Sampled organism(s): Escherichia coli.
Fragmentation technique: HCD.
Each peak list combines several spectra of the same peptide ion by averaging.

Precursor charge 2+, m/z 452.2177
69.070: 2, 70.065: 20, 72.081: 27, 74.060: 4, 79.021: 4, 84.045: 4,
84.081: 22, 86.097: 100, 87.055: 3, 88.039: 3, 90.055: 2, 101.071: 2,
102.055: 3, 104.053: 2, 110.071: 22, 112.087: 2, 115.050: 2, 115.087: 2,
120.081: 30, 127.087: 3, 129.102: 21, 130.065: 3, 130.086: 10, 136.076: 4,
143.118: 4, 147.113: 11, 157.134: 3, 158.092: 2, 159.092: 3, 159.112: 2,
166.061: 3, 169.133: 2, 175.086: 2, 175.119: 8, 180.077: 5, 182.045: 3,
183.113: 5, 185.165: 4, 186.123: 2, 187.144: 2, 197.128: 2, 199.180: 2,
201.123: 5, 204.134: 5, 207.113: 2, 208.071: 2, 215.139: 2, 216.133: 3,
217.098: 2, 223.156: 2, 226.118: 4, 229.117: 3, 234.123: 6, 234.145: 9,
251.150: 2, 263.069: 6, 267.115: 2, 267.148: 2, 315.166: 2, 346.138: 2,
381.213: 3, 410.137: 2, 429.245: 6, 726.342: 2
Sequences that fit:
1. LDM[Oxidation]FFSK [very strong, 99%]
Chemical formula: C42H62N8O12S
Monoisotopic mass: 902.4208 Da
Matched intensity: 53%
Bond coverage: 4 of 6
Protein: Cyclopropane-fatty-acyl-phospholipid synthase (cfa, P0A9H7)
Residues whose order the peaks leave open: L1-D2, M3-F4
Peaks accounted for: 84.081 is Imm-K-NH3, 86.097 is Imm-L/I, 88.039 is Imm-D, 104.053 is Imm-M, 120.081 is Imm-F, 129.102 is y1-H2O+, 130.086 is y1-NH3+, 147.113 is y1+, 201.123 is a2+, 216.133 is y2-H2O+, 229.117 is b2+, 234.145 is y2+, 263.069 is internal DM[Oxidation], 381.213 is y3+, 410.137 is internal DM[Oxidation]F, 726.342 is y6-CH4SO+